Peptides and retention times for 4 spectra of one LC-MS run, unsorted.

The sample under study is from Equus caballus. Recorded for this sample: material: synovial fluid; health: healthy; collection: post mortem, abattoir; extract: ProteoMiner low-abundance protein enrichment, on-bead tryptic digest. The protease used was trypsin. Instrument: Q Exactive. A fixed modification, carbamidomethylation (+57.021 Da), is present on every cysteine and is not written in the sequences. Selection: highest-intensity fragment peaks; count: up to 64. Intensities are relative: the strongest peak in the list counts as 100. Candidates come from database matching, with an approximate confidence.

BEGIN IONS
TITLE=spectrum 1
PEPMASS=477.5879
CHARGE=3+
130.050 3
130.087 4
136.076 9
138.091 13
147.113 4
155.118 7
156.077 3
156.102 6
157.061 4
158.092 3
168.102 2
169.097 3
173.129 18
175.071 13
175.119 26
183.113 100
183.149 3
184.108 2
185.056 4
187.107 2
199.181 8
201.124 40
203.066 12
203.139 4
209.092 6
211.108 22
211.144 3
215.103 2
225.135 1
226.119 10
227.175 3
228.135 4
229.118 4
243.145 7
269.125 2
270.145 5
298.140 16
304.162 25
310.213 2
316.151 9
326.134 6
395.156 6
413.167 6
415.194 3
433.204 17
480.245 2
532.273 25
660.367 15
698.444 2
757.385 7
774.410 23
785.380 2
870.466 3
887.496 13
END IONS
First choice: EVDSLLNKVEER (very high)
Peak identities:
175.119 y1
304.162 y2
433.204 y3
532.273 y4
660.367 y5
774.410 y6
887.496 y7
229.118 b2
158.092 y1-NH3
415.194 y3-H2O
757.385 y6-NH3
870.466 y7-NH3
211.108 b2-H2O
326.134 b3-H2O
413.167 b4-H2O
201.124 a2
316.151 a3
175.071 int. DS-CO
185.056 int. DS-H2O
187.107 int. VD-CO
199.181 int. LL-CO
203.066 int. DS
215.103 int. VD
227.175 int. LL
228.135 int. LN
243.145 int. NK
RT (min): 35.7

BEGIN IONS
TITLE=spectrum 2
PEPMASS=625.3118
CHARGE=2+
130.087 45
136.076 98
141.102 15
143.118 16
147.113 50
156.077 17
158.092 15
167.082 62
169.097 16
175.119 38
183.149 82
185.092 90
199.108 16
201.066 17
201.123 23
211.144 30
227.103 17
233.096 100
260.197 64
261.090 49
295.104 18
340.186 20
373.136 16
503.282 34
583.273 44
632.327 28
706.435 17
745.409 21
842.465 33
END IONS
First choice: EMFPIEAGDIK (very high)
Peak identities:
147.113 y1
260.197 y2
503.282 y5
632.327 y6
745.409 y7
842.465 y8
261.090 b2
130.087 y1-NH3
233.096 a2
340.186 int. PIE
373.136 int. EAGD
583.273 int. PIEAGD
RT (min): 47.0

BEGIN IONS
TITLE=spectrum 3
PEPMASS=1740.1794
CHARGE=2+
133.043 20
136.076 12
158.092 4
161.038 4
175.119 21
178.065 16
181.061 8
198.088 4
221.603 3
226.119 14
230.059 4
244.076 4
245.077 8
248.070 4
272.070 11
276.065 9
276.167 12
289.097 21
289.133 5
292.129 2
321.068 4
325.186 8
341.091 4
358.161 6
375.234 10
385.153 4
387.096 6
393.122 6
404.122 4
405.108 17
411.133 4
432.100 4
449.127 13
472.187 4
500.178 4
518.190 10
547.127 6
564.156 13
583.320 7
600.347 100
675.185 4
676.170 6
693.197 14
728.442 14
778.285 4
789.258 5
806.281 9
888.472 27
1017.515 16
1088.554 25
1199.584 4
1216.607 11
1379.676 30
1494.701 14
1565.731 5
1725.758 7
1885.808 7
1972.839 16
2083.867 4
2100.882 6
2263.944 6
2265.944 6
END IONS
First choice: CQCDELCSYYQSCCADYQAECKPQVTR (very high)
Peak identities:
175.119 y1
276.167 y2
375.234 y3
600.347 y5
728.442 y6
888.472 y7
1017.515 y8
1088.554 y9
1216.607 y10
1379.676 y11
1494.701 y12
1565.731 y13
1725.758 y14
1885.808 y15
1972.839 y16
2100.882 y17
2263.944 y18
289.097 b2
449.127 b3
564.156 b4
693.197 b5
806.281 b6
158.092 y1-NH3
583.320 y5-NH3
1199.584 y10-NH3
2083.867 y17-NH3
272.070 b2-NH3
432.100 b3-NH3
547.127 b4-NH3
675.185 b5-H2O
676.170 b5-NH3
789.258 b6-NH3
133.043 a1
778.285 a6
226.119 int. PQ
230.059 int. CS-H2O
245.077 int. DE
248.070 int. CS
276.065 int. CD
289.133 int. CK
292.129 int. YQ
321.068 int. CC
325.186 int. PQV
358.161 int. DEL
387.096 int. CDE-H2O
393.122 int. CSY-H2O
404.122 int. QCD
405.108 int. CDE
411.133 int. CSY
518.190 int. CDEL
136.076 imm. Y
RT (min): 38.8

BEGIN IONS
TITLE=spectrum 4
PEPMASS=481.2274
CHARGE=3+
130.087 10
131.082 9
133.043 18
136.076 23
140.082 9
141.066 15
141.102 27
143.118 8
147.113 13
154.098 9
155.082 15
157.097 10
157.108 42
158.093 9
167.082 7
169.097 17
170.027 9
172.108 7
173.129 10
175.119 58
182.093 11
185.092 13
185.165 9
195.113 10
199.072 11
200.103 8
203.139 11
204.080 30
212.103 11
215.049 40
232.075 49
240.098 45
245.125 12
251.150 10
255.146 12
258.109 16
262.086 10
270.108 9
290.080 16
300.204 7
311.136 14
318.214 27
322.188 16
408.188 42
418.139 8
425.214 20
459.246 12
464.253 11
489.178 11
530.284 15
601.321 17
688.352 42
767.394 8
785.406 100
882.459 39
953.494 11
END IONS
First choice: ACEQAPPSAAHFR (very high)
Peak identities:
175.119 y1
322.188 y2
459.246 y3
530.284 y4
601.321 y5
688.352 y6
785.406 y7
882.459 y8
953.494 y9
232.075 b2
489.178 b4
157.108 y1-H2O
158.093 y1-NH3
767.394 y7-H2O
204.080 a2
418.139 int. CEQ
133.043 imm. C(cam)
RT (min): 21.6